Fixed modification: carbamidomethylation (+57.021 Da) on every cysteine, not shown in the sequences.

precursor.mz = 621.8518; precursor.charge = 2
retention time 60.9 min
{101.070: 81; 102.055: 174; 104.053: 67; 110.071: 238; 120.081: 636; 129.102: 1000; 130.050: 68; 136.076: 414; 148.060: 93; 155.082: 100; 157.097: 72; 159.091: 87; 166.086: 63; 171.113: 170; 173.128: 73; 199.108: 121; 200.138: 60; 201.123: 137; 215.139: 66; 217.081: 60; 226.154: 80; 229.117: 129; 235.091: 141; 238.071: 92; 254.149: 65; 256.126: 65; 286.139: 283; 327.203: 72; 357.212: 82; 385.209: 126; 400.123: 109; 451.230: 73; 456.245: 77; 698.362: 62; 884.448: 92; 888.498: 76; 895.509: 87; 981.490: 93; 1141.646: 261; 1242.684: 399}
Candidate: TPGVDLAKILSE
Reliability: high, 99%
Elemental formula: C55H95N13O19
Precursor error: +1.9 ppm
Explained intensity: 27%
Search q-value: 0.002
Species: Mus musculus
Explained peaks: 102.055 = imm. E; 130.050 = y1-18; 148.060 = y1; 171.113 = a2; 199.108 = b2; 217.081 = y2-18; 235.091 = y2; 256.126 = b3; 888.498 = y8; 895.509 = b9; 1141.646 = y11; 1242.684 = precursor

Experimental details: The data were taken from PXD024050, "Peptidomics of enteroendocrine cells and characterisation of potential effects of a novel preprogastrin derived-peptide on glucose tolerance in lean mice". The sample is from Mus musculus. Which protease was used? None; the peptides were measured undigested. Acquired on Q Exactive.